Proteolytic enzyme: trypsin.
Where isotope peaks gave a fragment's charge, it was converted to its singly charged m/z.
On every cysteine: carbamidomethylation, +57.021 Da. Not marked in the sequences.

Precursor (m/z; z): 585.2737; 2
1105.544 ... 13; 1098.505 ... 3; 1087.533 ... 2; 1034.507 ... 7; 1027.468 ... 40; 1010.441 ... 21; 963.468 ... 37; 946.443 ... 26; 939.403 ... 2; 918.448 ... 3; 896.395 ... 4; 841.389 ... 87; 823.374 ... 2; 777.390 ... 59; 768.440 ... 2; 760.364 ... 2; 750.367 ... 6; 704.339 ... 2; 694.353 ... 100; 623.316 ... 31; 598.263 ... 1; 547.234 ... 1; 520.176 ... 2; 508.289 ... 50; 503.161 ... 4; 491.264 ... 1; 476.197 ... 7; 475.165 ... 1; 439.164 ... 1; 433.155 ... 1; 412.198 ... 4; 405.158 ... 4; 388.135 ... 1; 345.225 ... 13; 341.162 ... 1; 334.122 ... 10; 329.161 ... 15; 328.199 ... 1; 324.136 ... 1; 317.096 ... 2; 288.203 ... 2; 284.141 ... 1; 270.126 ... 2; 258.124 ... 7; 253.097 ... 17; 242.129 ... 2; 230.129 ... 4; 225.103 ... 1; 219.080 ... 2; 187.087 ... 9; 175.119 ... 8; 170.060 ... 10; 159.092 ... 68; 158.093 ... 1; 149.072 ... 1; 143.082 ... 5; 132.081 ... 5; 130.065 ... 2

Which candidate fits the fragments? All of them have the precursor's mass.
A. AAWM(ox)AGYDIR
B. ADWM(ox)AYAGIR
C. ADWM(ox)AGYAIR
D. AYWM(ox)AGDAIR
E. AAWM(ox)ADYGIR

Choice E (AAWM(ox)ADYGIR).

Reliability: very high, 99%
Fragment ions: 175.119 (y1) | 288.203 (y2) | 345.225 (y3) | 508.289 (y4) | 623.316 (y5) | 694.353 (y6) | 841.389 (y7) | 1027.468 (y8) | 1098.505 (y9) | 143.082 (b2) | 329.161 (b3) | 476.197 (b4) | 547.234 (b5) | 158.093 (y1-17) | 328.199 (y3-17) | 491.264 (y4-17) | 777.390 (y7-64) | 823.374 (y7-18) | 963.468 (y8-64) | 1010.441 (y8-17) | 1034.507 (y9-64) | 412.198 (b4-64) | 598.263 (b6-64) | 219.080 (internal-M(ox)A) | 230.129 (internal-AW-28) | 258.124 (internal-AW) | 334.122 (internal-WM(ox)) | 405.158 (internal-AWM(ox)) | 159.092 (imm. W)